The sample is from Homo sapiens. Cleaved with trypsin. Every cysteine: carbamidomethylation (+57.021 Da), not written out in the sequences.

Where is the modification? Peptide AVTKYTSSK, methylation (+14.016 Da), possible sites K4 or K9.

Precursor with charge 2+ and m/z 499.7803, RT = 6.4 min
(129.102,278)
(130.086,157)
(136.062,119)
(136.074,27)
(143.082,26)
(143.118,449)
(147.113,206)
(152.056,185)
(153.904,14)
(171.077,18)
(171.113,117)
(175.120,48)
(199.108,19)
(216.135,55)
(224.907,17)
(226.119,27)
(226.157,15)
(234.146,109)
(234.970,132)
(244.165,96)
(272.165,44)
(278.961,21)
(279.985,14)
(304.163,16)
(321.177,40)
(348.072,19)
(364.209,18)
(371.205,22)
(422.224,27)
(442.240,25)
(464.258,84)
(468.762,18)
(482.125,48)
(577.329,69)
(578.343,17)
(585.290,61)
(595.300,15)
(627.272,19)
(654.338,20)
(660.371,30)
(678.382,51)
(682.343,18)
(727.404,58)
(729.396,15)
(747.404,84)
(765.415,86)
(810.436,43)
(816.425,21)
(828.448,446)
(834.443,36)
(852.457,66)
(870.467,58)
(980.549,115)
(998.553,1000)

y1 at 147.113, y2 at 234.146 and b7 at 765.415: consistent with K4, not with K9. Assigned site K4: AVTK(me)YTSSK.

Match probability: 0.90
Peak assignments: 129.10 [y1-H2O] | 130.09 [y1-NH3] | 136.07 [Y immonium] | 143.12 [a2] | 147.11 [y1] | 171.11 [b2] | 216.14 [y2-H2O] | 234.15 [y2] | 244.17 [a3] | 272.17 [b3] | 321.18 [y3] | 364.21 [y6(2+)] | 422.22 [y4] | 464.26 [y8(2+)] | 577.33 [b5] | 585.29 [y5] | 660.37 [b6-H2O] | 678.38 [b6] | 727.40 [y6] | 747.40 [b7-H2O] | 765.42 [b7] | 810.44 [y7-H2O] | 828.45 [y7] | 834.44 [b8-H2O] | 852.46 [b8] | 998.55 [prec]